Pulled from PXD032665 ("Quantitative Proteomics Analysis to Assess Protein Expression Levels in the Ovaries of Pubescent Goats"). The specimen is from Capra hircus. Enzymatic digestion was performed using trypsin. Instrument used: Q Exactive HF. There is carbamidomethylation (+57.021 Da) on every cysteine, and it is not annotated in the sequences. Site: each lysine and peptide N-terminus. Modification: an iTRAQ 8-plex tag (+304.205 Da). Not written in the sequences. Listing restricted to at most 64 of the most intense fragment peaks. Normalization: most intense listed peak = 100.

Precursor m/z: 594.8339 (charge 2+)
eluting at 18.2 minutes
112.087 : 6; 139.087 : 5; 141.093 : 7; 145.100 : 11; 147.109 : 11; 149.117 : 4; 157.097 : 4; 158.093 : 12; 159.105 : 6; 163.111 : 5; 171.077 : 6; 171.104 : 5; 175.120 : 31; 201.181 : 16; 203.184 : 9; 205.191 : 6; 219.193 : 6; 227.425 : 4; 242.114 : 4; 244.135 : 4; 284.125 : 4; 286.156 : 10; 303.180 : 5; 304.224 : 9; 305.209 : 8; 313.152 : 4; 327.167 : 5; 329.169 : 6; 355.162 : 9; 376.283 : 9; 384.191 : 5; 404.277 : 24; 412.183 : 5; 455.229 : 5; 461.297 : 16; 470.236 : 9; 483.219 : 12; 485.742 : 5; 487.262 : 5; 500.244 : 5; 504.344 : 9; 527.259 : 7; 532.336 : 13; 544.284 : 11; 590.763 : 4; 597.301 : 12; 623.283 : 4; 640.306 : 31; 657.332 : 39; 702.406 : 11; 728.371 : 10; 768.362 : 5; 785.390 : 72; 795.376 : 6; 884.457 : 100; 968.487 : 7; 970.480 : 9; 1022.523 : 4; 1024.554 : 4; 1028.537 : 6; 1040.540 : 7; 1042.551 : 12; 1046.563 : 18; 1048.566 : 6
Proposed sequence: VGAP(+15.99)GP(+15.99)AGAR - 75%; alternatively something unlisted - 25%
Precursor neutral mass: 1187.653 Da
Assigned peaks: 175.120: y(1)+; 303.180: y(3)+; 487.262: y(5)+; 244.135: y(5)++; 544.284: y(6)+; 657.332: y(7)+; 329.169: y(7)++; 728.371: y(8)+; 785.390: y(9)+; 404.277: b(1)+; 461.297: b(2)+; 532.336: b(3)+; 702.406: b(5)+; 158.093: y(1)-NH3+; 286.156: y(3)-NH3+; 470.236: y(5)-NH3+; 527.259: y(6)-NH3+; 640.306: y(7)-NH3+; 768.362: y(9)-NH3+; 376.283: a(1)+; 504.344: a(3)+; 171.077: internal P(+15.99)G; 242.114: internal GAP(+15.99); 284.125: internal P(+15.99)GP(+15.99); 313.152: internal P(+15.99)AGA; 355.162: internal AP(+15.99)GP(+15.99); 412.183: internal P(+15.99)GP(+15.99)AG; 483.219: internal P(+15.99)GP(+15.99)AGA; 112.087: immonium R-NH3